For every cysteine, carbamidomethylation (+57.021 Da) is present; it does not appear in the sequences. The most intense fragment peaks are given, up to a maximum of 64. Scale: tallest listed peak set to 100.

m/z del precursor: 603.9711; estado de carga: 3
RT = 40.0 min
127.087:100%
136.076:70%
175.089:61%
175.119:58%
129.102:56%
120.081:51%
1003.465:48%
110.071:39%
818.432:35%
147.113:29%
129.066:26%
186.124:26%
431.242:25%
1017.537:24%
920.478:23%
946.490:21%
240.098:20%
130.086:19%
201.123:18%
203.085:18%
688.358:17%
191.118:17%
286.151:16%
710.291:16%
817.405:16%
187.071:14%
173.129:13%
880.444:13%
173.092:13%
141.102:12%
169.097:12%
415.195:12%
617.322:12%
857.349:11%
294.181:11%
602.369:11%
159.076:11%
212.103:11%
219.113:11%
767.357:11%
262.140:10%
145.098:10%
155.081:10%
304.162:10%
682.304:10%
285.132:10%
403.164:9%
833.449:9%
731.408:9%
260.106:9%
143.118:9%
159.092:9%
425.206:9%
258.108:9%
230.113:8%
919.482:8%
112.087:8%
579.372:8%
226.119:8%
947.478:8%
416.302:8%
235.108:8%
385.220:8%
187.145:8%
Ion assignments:
- 175.119: y1 +R
- 416.302: y3 +LK
- 602.369: y5 +AD
- 731.408: y6 +E
- 818.432: y7 +S
- 946.490: y8 +Q
- 1017.537: y9 +A
- 258.108: b2 +EQ
- 240.098: b2-H2O
- 403.164: b3-H2O
- 230.113: a2
- 112.087: imm. R-NH3
- 136.076: imm. Y
Candidate sequences:
1. EQYATSLAQSEADLKR | 0.99
Molecular formula: C76H124N22O29 | Calculated monoisotopic mass: 1808.8905 Da | Share of listed intensity explained: 24% | Bond coverage: 8 of 15 | Protein's organism: Oryctolagus cuniculus
Looks chimeric with: AMGEEAWHFK (2+), giving y1 147.113, b2 203.085, b3 260.106, y2 294.181, y3 431.242, y4 617.322, y5 688.358, y6 817.405, y8 1003.465

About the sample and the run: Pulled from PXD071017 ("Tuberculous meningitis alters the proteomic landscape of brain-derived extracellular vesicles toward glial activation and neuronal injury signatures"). Derived from Oryctolagus cuniculus. Sample details: material: brain-derived extracellular vesicles. enzyme=trypsin. Instrument | Orbitrap Exploris 240.